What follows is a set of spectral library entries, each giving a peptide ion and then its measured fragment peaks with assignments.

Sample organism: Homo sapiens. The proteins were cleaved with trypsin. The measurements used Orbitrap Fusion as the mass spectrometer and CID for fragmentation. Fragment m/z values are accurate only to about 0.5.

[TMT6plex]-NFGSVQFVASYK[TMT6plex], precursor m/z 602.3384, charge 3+
230.17,0.055
343.29,0.036
344.29,0.042 = b1
365.92,0.044
376.26,0.577 = y1
377.21,0.100 = y1+i
431.85,0.038 = b6^2
490.44,0.042
505.45,0.264 = b7^2
530.01,0.040
539.30,0.287 = y2
540.39,0.067 = y2+i
554.91,0.593 = b8^2
570.33,0.047
571.15,0.039
572.06,0.035
584.34,0.096
586.45,0.044
590.24,0.928 = b9^2
590.89,0.413
592.44,0.076
593.64,0.152
596.44,0.807 = prec-H2O^3
597.42,0.054
607.05,0.037
608.29,0.056
609.49,0.058
619.94,0.038
625.00,0.216 = b10-H2O^2
626.33,0.462 = y3
627.37,0.067 = y3+i
633.94,0.668 = b10^2
635.02,0.101
641.86,0.062
646.57,0.046
649.47,0.038
665.37,0.039
677.45,0.046
679.37,0.077 = y4-H2O
680.34,0.035
690.71,0.041
697.41,0.304 = y4
698.33,0.071 = y4+i
706.51,1.000 = b11-H2O^2
715.19,0.210 = b11^2
715.97,0.090
741.52,0.036
750.77,0.047
759.43,0.059
760.09,0.041
784.85,0.058
796.34,0.037
839.45,0.044
860.48,0.041
861.48,0.097
862.48,0.088
881.42,0.037
883.19,0.054
909.96,0.035
951.28,0.037
955.87,0.045
957.29,0.035
1009.51,0.049 = b7
1085.44,0.037
Probability correct: 0.99

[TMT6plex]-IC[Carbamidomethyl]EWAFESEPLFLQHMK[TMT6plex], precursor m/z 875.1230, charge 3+
287.15,0.130
322.81,0.118 = y3^2
358.20,0.293 = y1-H2O
359.18,0.159
376.23,0.397 = y1
377.68,0.221
386.26,0.687
387.20,0.222
443.26,0.105 = y5^2
475.18,0.107 = a2
507.29,0.500 = y2
508.34,0.143 = y2+i
516.87,0.250 = y6^2
583.22,0.117
596.34,0.168
597.35,0.367
599.29,0.095
621.96,1.000 = y8^2
632.31,0.156 = b3
644.29,0.788 = y3
645.31,0.211 = y3+i
682.47,0.232 = b9-H2O^2
684.88,0.110
709.46,0.204
710.48,0.713
730.12,0.159 = y10^2
754.44,0.186
755.34,0.220
772.35,0.260 = y4
773.43,0.089 = y4+i
818.43,0.113 = b4
821.53,0.089
848.69,0.166
866.48,0.161
869.41,0.104
885.42,0.292 = y5
886.33,0.147 = y5+i
889.40,0.496 = b5
890.44,0.200 = b5+i
996.75,0.136 = y14^2
1032.50,0.123 = y6
1036.46,0.254 = b6
1037.59,0.302
1045.48,0.122
1058.89,0.124 = b15^2
1059.51,0.210
1124.67,0.414 = b16^2
1125.42,0.129
1141.04,0.125 = y16^2
1147.59,0.088
1165.47,0.298 = b7
1166.58,0.299
1198.00,0.091
1234.84,0.233
1235.63,0.174
1242.63,0.361 = y8
1243.66,0.216 = y8+i
1244.67,0.113
1252.42,0.114 = b8
1363.55,0.258 = b9-H2O
1364.53,0.141 = b9-H2O+i
1381.58,0.907 = b9
1382.52,0.848 = b9+i
1383.60,0.159
Probability correct: 0.99

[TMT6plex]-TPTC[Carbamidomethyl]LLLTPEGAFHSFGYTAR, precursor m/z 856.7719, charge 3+
401.50,0.103
458.34,0.318 = b6^2
470.28,0.099
514.96,0.114
565.17,0.198
565.99,0.327
567.30,0.140 = y5
598.25,0.124 = y11-H2O^2
607.79,0.213 = y11^2
689.21,0.203 = b4
712.12,0.103
715.24,0.126
720.60,0.860 = y13^2
721.41,0.390
729.33,0.109
761.92,0.116 = y14-H2O^2
766.17,0.103
771.30,0.271 = y14^2
789.82,0.148
801.30,0.317 = y7
802.33,0.579 = b5
803.30,0.420
819.08,0.278
836.89,0.107
839.61,0.362
841.80,0.103
842.64,0.168
845.18,0.243
846.44,0.132
847.38,0.165
851.60,0.113
873.46,0.150
874.95,0.203
876.24,0.184
884.61,0.244 = b14^2
885.99,0.181
896.77,0.130
915.56,0.449 = b6
916.42,0.294 = b6+i
928.15,0.120 = b15^2
929.00,0.109
938.44,0.314 = y8
939.49,0.162 = y8+i
1028.51,0.191 = b7
1029.65,0.289
1030.48,0.128
1039.58,0.152
1042.87,0.137
1085.54,0.172 = y9
1086.40,0.234
1091.50,0.105
1118.70,0.117
1120.24,0.268
1129.56,0.378 = b8
1130.51,0.561
1131.58,0.308
1132.50,0.102
1168.55,0.099
1213.25,0.176
1356.70,0.106
1439.66,0.561 = y13
1440.58,1.000
1441.56,0.606
1540.59,0.102 = y14
Probability correct: 0.99